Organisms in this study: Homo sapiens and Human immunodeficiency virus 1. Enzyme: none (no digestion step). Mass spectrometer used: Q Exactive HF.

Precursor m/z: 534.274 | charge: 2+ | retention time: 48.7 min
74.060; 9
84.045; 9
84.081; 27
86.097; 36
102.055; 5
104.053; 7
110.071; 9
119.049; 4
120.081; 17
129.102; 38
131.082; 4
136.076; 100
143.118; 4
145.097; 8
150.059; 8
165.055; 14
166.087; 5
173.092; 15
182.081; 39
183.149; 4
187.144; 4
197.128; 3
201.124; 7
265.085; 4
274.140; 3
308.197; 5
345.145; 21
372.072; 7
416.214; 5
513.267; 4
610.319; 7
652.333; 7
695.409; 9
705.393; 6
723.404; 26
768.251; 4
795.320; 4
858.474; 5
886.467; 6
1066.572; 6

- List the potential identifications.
  ASKEPPLYY (confident, 99%)

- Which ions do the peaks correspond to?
  imm(E-H2O) 84.045 | imm(K-NH3) 84.081 | imm(L/I) 86.097 | imm(E) 102.055 | a2 131.082 | imm(Y) 136.076 | y1 182.081 | PPL internal 308.197 | y2 345.145 | b4 416.214 | b5 513.267 | b6 610.319 | y5 652.333 | a7 695.409 | b7-H2O 705.393 | b7 723.404 | a8 858.474 | b8 886.467

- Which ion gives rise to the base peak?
  That peak, m/z 136.076, is imm(Y): the immonium ion of tyrosine.

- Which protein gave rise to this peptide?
  Ankyrin repeat and LEM domain-containing protein 2 (ANKLE2, Q86XL3, Homo sapiens), residues 192 to 200.

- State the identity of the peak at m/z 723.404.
  The peak at m/z 723.404 comes from b7, that is, the first 7 residues (ASKEPPL), charge 1+.

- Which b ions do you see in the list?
  b4, b5, b6, b7 and b8.